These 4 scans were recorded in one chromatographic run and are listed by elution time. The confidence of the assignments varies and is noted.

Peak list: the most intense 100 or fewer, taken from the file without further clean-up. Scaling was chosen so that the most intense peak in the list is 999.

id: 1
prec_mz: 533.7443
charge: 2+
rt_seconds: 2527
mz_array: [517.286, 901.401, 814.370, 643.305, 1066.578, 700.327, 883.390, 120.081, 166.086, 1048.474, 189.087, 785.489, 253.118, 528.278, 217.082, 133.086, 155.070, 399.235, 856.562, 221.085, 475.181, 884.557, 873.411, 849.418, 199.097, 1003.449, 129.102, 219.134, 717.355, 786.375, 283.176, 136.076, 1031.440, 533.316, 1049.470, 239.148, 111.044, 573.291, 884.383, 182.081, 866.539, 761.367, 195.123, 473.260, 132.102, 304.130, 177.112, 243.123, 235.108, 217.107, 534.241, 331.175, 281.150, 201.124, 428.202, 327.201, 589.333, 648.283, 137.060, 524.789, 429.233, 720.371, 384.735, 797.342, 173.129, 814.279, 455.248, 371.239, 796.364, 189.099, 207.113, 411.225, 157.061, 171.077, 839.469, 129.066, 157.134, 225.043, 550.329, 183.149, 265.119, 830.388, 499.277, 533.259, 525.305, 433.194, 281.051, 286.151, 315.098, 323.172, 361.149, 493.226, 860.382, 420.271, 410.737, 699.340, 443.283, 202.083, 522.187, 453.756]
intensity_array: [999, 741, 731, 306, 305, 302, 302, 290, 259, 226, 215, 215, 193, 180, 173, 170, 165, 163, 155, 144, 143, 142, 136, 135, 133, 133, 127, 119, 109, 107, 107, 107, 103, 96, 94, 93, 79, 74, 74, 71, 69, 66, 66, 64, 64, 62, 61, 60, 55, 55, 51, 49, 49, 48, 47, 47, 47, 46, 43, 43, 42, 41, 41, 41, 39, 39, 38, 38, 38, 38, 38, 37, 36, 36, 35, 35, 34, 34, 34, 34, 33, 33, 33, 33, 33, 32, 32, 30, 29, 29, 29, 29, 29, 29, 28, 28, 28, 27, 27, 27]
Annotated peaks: nothing assigned
Peptide: no confident match

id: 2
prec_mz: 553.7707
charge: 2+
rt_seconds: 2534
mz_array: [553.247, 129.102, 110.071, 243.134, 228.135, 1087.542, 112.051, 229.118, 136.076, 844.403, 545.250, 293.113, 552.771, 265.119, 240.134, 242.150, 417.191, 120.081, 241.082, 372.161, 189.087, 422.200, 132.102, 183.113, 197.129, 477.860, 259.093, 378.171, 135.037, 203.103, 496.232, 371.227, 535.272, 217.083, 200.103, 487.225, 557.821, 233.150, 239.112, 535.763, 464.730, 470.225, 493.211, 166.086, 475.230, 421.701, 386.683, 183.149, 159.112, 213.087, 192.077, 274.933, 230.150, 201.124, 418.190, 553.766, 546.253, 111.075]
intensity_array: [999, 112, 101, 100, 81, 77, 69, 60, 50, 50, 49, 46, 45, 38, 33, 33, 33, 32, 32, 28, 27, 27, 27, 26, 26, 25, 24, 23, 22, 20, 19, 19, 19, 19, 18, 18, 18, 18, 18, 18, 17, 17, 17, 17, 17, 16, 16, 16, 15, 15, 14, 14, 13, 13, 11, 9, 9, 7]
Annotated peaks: nothing assigned
Peptide: unknown

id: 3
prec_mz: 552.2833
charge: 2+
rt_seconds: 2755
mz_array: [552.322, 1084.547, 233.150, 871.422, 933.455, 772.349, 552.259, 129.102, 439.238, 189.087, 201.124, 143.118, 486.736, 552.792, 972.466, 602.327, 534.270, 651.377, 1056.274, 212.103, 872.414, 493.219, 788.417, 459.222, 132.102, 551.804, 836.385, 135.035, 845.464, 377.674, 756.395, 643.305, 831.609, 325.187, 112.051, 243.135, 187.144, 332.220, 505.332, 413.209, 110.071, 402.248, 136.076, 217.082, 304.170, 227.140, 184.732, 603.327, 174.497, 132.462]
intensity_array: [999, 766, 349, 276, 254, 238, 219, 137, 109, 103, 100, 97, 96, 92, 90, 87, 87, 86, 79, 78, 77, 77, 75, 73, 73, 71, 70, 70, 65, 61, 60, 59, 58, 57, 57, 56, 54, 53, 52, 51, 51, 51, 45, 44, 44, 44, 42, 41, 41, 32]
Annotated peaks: y1 +L 132.10 | y2 +T 233.15 | y3 +V 332.22 | b2 +SE 217.08 | b4 +KN 459.22 | b6 +PS 643.31 | b7 +E 772.35 | b8 +V 871.42 | b9 +T 972.47 | b9^2 486.74 | b7-H2O^2 377.67 | a2 189.09
Peptide: SEKNPSEVTL [0.95]
Formula: C46H78N12O19
Mass error: +1.3 ppm
Species: Homo sapiens
Order not fixed by the main ion series: S1-E2, K3-N4, P5-S6

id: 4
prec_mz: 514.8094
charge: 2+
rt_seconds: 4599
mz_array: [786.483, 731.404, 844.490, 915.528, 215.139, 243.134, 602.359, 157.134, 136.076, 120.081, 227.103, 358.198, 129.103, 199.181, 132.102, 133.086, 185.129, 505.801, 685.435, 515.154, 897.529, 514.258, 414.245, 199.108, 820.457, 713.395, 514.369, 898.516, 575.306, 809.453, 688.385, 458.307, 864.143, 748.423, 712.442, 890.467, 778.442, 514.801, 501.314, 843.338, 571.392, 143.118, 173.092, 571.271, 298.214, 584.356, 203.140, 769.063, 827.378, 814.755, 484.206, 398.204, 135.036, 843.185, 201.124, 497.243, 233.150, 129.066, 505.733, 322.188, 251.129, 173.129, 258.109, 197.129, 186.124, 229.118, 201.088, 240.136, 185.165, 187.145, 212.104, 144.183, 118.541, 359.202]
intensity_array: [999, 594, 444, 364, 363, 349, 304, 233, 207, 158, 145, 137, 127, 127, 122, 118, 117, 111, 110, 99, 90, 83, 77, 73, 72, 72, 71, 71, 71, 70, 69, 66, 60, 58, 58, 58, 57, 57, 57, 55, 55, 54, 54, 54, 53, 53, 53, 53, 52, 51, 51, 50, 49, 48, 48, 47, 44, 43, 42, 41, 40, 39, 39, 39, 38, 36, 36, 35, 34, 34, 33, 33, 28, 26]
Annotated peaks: y1 +L 132.10 | y2 +A 203.14 | y4 +RV 458.31 | y5 +I 571.39 | y6 +N 685.44 | y7 +T 786.48 | y8 +E 915.53 | b2 +IE 243.13 | b8 897.53 | y2-H2O 185.13 | b7-NH3 809.45 | a2 215.14 | precursor-H2O^2 505.80
Peptide: IETNIRVAL [0.99]
Formula: C45H81N13O14
Mass error: +1.6 ppm
Species: Homo sapiens
Order not fixed by the main ion series: R6-V7

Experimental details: Organism of origin: Homo sapiens. HLA class I immunopeptidomics of primary colorectal tumours was combined with matched RNA-seq. The aim was to find tumour-associated and aberrantly expressed tumour-specific antigens, and to test whether microsatellite-stable tumours are antigen poor compared with microsatellite-unstable ones. Each tumour gave one immunoprecipitation, injected twice. Recorded for this sample: material: primary tumor tissue (colon); clinical group: colorectal adenocarcinoma; extract: HLA class I peptides (W6/32 immunoprecipitation). The experiment did not involve protease digestion of the sample. Note that the instrument was Orbitrap Ascend.